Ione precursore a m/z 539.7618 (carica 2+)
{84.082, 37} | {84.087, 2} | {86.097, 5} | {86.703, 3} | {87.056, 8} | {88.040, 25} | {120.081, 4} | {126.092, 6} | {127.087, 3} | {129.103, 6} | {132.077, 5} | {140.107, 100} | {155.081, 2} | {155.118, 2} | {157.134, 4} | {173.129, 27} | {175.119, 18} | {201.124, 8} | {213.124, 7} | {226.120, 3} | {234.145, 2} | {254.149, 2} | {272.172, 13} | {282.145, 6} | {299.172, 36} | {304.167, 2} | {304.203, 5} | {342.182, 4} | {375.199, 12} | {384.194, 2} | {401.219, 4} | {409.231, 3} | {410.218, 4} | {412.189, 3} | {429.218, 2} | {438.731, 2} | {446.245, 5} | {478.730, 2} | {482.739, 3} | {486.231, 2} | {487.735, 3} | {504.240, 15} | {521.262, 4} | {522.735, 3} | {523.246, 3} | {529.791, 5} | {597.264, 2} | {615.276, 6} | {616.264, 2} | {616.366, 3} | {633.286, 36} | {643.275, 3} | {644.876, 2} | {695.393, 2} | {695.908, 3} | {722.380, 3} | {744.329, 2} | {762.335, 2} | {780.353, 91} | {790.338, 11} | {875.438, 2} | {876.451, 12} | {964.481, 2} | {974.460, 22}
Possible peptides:
* NK[+56.0262]FEEAER (good, 90%)
Chemical formula: C46H71N13O17 | Calculated monoisotopic mass: 1077.5091 Da | Error: -0.0 ppm | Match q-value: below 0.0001 | Taxon: Homo sapiens
Fragment ions: 175.119: y1+, 304.167: y2+, 375.199: y3+, 504.240: y4+, 633.286: y5+, 780.353: y6+, 964.481: y7+, 482.739: y7++, 299.172: b2+, 446.245: b3+, 486.231: y4-H2O+, 615.276: y5-H2O+, 616.264: y5-NH3+, 762.335: y6-H2O+, 282.145: b2-NH3+, 429.218: b3-NH3+, 87.056: a1+, 120.081: immonium F

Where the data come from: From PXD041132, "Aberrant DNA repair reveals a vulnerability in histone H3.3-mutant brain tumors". The biological material was derived from Homo sapiens. Sample conditions: strain: U2OS; material: cells (histone gel bands from total extract). Digest: trypsin. Spectra were acquired by HCD fragmentation; the instrument was Q Exactive HF.